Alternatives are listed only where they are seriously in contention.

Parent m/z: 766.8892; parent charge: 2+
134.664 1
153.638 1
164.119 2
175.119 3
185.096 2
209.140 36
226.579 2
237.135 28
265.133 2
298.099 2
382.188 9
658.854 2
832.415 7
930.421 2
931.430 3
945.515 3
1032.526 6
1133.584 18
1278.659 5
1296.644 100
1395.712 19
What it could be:
* HVYTSLSELQAER	possible
* HVYTSLSEIQAER	possible
I/L variants: identical fragment masses.
Neutral mass: 1531.764 Da
Peak identities, taking the likeliest candidate:
ion	m/z
y11	1296.644
a2	209.140
b2	237.135
y12	1395.712
y10	1133.584
b3-H2O	382.188
y7	832.415
y9	1032.526
y1	175.119

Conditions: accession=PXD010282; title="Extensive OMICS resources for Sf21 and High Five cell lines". The study covers Spodoptera frugiperda and Trichoplusia ni. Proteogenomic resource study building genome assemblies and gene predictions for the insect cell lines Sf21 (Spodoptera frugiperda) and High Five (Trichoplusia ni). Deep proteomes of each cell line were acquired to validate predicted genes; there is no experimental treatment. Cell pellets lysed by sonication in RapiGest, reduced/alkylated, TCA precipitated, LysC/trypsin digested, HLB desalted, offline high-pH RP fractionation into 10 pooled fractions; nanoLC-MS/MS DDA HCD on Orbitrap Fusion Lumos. Recorded for this sample: strain: High Five; material: cells; extract: tryptic peptides, high pH reversed-phase prefractionated; method: MaxQuant Andromeda peak list, HCD FTMS. Cleavage enzyme: trypsin. The software merged each recognised isotope cluster into one peak at charge 1.